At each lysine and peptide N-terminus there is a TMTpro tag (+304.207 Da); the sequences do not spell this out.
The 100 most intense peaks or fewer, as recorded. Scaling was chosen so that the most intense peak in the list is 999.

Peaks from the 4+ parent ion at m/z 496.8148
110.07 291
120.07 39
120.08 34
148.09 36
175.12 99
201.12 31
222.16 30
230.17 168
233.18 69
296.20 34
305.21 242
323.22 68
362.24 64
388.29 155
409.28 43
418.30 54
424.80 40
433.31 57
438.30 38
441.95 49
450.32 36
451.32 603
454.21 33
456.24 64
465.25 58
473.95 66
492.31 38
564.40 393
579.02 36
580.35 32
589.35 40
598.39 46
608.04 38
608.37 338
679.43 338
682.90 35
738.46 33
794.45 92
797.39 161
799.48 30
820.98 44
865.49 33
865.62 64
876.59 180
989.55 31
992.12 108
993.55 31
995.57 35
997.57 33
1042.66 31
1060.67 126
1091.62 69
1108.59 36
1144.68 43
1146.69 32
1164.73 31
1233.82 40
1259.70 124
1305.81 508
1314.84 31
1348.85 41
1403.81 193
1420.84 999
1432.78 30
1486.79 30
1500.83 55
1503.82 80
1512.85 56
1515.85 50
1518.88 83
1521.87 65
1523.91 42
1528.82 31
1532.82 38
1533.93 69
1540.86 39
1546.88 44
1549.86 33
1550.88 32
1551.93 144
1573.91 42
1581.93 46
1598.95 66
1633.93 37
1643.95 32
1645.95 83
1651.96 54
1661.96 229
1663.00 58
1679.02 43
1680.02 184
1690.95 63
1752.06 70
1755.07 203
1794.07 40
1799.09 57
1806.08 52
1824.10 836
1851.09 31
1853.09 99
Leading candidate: RKPSLDDLK
Probability: 0.99
Modifications: only the fixed ones; Formula: C70[13C]21H157N17[15N]6O24; Calculated monoisotopic mass: 1983.2298 Da; Explained intensity: 39%; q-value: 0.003; Protein match: Probable E3 ubiquitin-protein ligase HERC4 (Herc4, Q6PAV2); Residues: 827-835
Explained peaks: 305.21 = tag ion | 451.32 = y1 | 492.31 = precursor-H2O^4 | 564.40 = y2 | 679.43 = y3 | 794.45 = y4 | 865.62 = a2 | 876.59 = b2-NH3 | 1060.67 = b4-NH3 | 1091.62 = y7 | 1305.81 = b6 | 1403.81 = b7-NH3 | 1420.84 = b7 | 1523.91 = y8 | 1533.93 = b8

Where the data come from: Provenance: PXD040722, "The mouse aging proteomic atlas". The sample under study is from Mus musculus. The protease here was trypsin. The instrument was Orbitrap Fusion Lumos.